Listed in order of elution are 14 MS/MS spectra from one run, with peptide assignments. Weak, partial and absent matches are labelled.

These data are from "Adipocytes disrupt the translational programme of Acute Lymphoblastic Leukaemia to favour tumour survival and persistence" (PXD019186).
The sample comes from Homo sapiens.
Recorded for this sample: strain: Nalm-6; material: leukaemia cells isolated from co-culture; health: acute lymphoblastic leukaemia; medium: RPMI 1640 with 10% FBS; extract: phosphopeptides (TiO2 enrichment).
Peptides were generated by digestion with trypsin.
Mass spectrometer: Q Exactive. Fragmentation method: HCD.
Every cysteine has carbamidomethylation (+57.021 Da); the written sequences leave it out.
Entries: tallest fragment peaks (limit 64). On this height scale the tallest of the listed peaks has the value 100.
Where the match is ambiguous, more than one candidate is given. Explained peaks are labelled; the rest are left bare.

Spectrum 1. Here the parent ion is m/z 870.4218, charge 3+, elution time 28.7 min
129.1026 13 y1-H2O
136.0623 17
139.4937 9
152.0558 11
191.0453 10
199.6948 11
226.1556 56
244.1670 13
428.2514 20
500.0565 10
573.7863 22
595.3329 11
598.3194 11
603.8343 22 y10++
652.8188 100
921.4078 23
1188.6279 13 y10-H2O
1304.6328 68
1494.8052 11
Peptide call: NRTPVWFY(ph)MQIAPIRNEHEK - very weak, 35%
Neutral mass: 2608.244 Da

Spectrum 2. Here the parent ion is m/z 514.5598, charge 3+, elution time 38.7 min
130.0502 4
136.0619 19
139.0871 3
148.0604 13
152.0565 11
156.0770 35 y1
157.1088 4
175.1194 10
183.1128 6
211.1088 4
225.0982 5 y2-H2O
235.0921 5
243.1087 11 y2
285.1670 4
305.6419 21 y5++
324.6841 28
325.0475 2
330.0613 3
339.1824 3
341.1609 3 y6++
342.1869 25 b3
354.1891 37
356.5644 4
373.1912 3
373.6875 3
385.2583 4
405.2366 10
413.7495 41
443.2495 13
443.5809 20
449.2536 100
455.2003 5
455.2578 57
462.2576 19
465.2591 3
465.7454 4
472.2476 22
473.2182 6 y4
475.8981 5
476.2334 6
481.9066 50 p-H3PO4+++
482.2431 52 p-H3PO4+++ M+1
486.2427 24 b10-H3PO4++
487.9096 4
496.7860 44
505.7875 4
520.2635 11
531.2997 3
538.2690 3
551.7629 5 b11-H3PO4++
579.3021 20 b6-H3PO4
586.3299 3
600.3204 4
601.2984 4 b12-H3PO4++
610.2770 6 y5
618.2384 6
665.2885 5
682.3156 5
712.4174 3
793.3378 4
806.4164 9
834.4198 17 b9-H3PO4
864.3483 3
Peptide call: RGQPAS(ph)PSAHMVSH - strong, 90% or RGQPASPS(ph)AHMVSH - very weak, 10%
The fragments leave the site open.
Calculated monoisotopic mass: 1540.6606 Da
Precursor mass error: -2.0 ppm
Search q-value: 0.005
Neutral mass: 1540.658 Da

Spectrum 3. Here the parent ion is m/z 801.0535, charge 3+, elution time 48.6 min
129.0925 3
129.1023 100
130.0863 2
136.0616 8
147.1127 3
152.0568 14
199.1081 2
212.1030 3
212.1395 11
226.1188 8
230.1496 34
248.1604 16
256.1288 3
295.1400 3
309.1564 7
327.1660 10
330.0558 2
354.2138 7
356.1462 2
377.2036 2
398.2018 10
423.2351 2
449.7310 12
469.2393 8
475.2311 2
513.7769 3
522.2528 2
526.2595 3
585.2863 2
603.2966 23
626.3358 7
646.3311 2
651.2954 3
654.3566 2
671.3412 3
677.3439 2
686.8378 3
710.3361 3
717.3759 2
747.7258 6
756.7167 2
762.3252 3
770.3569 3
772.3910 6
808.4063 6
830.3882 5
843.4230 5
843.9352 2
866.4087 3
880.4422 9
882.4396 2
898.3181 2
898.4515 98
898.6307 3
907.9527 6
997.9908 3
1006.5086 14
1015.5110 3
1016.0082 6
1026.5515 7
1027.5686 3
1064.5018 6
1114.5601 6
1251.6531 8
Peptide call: no peptide assigned
Neutral mass: 2400.139 Da

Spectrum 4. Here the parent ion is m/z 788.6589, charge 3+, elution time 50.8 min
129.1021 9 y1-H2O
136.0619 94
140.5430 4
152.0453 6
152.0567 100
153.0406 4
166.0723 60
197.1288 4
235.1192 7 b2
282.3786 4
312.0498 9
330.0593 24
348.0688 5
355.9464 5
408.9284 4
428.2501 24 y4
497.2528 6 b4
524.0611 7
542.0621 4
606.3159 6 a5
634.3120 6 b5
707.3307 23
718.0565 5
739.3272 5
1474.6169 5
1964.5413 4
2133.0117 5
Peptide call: HPVYHPEEGGDEGGSGYS(ph)PPSK with an M+1 precursor - weak, 40% or HPVYHPEEGGDEGGSGY(ph)SPPSK with an M+1 precursor - very weak, 10% or HPVYHPEEGGDEGGS(ph)GYSPPSK with an M+1 precursor - very weak, 10%
The fragments leave the site open.
Neutral mass: 2362.955 Da (M+1 peak)

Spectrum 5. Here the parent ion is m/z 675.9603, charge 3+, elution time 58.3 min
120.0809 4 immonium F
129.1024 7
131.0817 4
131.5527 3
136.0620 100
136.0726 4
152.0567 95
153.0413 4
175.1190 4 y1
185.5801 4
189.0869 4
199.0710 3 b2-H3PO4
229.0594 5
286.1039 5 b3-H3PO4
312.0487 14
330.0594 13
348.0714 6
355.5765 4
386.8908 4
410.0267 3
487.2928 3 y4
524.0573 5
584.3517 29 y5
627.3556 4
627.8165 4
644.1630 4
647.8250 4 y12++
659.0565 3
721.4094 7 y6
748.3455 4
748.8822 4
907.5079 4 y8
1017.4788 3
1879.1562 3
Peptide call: S(ph)ESFSNGNSESVHPALQR - weak, 60% or SES(ph)FSNGNSESVHPALQR - very weak, 20% or SESFS(ph)NGNSESVHPALQR - very weak, 10%
The fragments leave the site open.
Neutral mass: 2024.859 Da

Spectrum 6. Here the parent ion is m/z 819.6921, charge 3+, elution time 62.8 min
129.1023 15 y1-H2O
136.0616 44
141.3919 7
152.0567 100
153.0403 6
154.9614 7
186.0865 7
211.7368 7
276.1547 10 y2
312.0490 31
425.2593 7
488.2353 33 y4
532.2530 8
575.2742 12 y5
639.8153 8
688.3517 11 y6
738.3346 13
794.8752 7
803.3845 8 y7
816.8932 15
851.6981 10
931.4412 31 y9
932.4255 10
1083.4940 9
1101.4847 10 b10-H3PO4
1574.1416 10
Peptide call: LKETCVS(ph)GEDPTQGADLSPDEK with an M+1 precursor - weak, 55% or LKET(ph)CVSGEDPTQGADLSPDEK with an M+1 precursor - very weak, 25% or LKETCVSGEDPT(ph)QGADLSPDEK with an M+1 precursor - very weak, 5%
The fragments leave the site open.
Neutral mass: 2456.054 Da (M+1 peak)

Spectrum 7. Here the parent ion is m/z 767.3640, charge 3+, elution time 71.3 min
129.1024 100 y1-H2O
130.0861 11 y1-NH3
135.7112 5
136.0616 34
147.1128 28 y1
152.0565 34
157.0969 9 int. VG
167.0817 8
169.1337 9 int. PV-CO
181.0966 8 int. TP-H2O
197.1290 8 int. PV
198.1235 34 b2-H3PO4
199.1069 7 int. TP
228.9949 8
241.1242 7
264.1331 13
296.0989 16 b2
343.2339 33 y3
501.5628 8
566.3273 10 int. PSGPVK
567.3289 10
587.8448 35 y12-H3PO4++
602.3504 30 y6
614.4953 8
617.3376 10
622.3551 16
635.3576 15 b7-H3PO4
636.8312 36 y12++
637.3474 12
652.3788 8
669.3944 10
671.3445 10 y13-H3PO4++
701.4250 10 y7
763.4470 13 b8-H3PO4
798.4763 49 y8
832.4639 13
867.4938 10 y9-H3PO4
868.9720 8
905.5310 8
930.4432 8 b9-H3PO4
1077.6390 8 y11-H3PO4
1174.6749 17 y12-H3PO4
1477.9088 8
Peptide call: KS(ph)PSGPVKS(ph)PPLS(ph)PVGTTPVK - strong, 90% or KSPS(ph)GPVKS(ph)PPLS(ph)PVGTTPVK - very weak, 5%
The fragments leave the site open.
Calculated monoisotopic mass: 2299.0667 Da
Precursor mass error: +1.5 ppm
Neutral mass: 2299.070 Da

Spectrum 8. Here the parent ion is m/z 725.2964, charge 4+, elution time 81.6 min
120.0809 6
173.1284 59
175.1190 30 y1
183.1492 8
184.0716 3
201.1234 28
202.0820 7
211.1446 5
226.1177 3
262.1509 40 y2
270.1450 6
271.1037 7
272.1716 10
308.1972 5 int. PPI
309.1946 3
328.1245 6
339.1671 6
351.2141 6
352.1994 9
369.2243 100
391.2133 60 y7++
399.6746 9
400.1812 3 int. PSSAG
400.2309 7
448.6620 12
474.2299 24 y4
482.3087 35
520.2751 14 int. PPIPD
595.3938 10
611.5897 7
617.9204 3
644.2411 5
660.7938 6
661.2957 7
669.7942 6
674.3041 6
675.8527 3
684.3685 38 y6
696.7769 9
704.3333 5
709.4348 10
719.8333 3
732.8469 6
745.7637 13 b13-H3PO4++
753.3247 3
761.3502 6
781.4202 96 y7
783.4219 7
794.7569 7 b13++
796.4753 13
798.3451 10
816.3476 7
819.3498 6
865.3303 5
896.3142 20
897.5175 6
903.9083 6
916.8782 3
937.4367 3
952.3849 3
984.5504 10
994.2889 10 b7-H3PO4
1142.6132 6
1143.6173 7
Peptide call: S(ph)RS(ph)RS(ph)PT(ph)PPSSAGLGSNSAPPIPDSR - very weak, 25% or S(ph)RSRS(ph)PT(ph)PPSS(ph)AGLGSNSAPPIPDSR - very weak, 15% or S(ph)RSRS(ph)PT(ph)PPS(ph)SAGLGSNSAPPIPDSR - very weak, 10% or S(ph)RS(ph)RS(ph)PTPPSS(ph)AGLGSNSAPPIPDSR - very weak, 10%
The fragments leave the site open.
Neutral mass: 2897.156 Da

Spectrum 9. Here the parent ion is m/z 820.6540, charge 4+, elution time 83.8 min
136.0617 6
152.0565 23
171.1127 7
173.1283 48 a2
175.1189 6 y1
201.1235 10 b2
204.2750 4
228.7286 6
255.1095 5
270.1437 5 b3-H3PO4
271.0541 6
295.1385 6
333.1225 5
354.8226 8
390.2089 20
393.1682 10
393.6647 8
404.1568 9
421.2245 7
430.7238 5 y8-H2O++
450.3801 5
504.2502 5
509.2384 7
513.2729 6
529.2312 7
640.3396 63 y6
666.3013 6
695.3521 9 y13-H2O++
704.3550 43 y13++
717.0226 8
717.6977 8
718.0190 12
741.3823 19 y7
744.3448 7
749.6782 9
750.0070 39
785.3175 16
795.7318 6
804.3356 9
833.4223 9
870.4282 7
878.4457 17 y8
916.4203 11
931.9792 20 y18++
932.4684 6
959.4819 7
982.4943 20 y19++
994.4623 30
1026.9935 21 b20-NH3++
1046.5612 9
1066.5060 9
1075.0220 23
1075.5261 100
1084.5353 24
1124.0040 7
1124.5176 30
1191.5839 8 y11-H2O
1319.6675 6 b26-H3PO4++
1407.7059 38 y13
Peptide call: SLS(ph)QGTQLPSHVTPTTGVPTMSLHTPPSPSR with an M+1 precursor - weak, 45% or SLSQGT(ph)QLPSHVTPTTGVPTMSLHTPPSPSR with an M+1 precursor - very weak, 20% or SLSQGTQLPS(ph)HVTPTTGVPTMSLHTPPSPSR with an M+1 precursor - very weak, 20% or S(ph)LSQGTQLPSHVTPTTGVPTMSLHTPPSPSR with an M+1 precursor - very weak, 5%
The fragments leave the site open.
Neutral mass: 3278.587 Da (M+1 peak)

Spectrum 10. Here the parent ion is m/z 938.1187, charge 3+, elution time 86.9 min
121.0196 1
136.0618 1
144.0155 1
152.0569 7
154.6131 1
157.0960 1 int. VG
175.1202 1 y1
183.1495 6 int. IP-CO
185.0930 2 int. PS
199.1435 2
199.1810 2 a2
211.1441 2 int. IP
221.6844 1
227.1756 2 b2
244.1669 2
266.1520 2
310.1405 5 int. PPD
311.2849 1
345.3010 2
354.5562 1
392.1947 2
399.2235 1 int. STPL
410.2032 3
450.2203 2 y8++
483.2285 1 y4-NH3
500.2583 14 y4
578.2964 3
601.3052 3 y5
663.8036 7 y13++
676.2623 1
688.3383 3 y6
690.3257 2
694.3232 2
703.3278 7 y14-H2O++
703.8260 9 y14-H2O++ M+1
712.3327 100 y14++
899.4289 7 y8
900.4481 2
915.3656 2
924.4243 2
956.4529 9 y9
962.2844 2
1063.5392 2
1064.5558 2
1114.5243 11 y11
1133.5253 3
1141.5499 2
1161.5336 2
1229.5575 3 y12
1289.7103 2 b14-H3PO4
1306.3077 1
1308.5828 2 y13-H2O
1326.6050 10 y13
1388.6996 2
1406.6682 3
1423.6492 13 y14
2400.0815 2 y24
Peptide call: LIPSVGS(ph)PASSTPLPPDGTGPNSTPNNR with an M+2 precursor - weak, 40% or LIPSVGSPASST(ph)PLPPDGTGPNSTPNNR with an M+2 precursor - very weak, 25% or LIPSVGSPASS(ph)TPLPPDGTGPNSTPNNR with an M+2 precursor - very weak, 10% or LIPS(ph)VGSPASSTPLPPDGTGPNSTPNNR with an M+2 precursor - very weak, 10%
The fragments leave the site open.
Neutral mass: 2811.334 Da (M+2 peak)

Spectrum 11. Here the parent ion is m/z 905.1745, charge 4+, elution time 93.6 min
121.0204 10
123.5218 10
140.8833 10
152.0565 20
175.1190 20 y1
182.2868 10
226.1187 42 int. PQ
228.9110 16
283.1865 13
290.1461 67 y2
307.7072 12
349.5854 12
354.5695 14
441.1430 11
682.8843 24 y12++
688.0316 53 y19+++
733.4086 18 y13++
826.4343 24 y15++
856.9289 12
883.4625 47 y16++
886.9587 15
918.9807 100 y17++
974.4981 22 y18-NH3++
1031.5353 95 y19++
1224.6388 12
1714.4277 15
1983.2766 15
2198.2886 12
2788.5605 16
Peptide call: TAST(ph)PT(ph)PPQTGGGLEPQANGETPQVAVIVRPDDR with an M+1 precursor - very weak, 35% or TAS(ph)TPT(ph)PPQTGGGLEPQANGETPQVAVIVRPDDR with an M+1 precursor - very weak, 15% or T(ph)ASTPT(ph)PPQTGGGLEPQANGETPQVAVIVRPDDR with an M+1 precursor - very weak, 10% or TAST(ph)PTPPQT(ph)GGGLEPQANGETPQVAVIVRPDDR with an M+1 precursor - very weak, 10%
The fragments leave the site open.
Neutral mass: 3616.669 Da (M+1 peak)

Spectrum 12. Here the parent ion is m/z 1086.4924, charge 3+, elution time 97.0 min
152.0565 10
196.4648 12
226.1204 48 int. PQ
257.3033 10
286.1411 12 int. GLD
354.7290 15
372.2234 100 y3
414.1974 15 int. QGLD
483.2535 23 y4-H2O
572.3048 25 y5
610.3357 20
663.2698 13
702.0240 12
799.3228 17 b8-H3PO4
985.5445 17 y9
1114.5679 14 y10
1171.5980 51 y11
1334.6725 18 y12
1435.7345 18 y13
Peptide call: T(ph)AQQN(deam)GDTPEAQGLDITTYGESNLVAEPQK with an M+1 precursor - moderate, 75%
Neutral mass: 3256.455 Da (M+1 peak)

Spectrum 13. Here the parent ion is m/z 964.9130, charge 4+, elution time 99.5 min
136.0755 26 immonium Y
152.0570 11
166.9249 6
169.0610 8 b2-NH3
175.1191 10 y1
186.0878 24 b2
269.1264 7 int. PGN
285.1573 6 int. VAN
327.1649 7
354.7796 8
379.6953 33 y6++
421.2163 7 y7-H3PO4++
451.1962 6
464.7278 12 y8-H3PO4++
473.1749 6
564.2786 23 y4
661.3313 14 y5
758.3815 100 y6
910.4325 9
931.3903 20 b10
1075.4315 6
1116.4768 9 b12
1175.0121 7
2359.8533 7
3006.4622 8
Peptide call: GQPGNAYDGAGQPS(ph)AAYLSMSQGAVANANST(ph)PPPYER with an M+2 precursor - very weak, 20% or GQPGNAYDGAGQPSAAYLS(ph)MSQGAVANANST(ph)PPPYER with an M+2 precursor - very weak, 20% or GQPGNAYDGAGQPSAAYLSMS(ph)QGAVANANST(ph)PPPYER with an M+2 precursor - very weak, 20% or GQPGNAYDGAGQPSAAY(ph)LSMSQGAVANANST(ph)PPPYER with an M+2 precursor - very weak, 15%
The fragments leave the site open.
Neutral mass: 3855.623 Da (M+2 peak)

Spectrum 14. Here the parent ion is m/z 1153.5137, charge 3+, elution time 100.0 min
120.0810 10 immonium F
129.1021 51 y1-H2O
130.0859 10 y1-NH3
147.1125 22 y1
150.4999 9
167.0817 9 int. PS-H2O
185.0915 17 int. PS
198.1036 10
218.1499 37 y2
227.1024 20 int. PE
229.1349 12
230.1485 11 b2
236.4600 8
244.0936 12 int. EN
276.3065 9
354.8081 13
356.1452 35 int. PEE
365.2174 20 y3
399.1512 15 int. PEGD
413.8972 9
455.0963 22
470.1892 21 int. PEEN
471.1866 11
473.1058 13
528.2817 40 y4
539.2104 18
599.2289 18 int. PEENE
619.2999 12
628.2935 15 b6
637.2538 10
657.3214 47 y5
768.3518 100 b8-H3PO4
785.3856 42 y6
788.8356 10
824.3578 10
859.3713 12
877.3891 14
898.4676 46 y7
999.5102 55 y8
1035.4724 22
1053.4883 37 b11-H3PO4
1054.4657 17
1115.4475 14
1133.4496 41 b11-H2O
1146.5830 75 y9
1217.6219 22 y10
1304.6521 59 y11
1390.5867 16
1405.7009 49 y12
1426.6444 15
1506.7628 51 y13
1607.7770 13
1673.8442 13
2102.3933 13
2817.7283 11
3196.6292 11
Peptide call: KTPEGDAS(ph)PSTPEENETTTTSAFTIQEYFAK with an M+1 precursor - strong, 95%
Calculated monoisotopic mass: 3456.5134 Da
Neutral mass: 3457.519 Da (M+1 peak)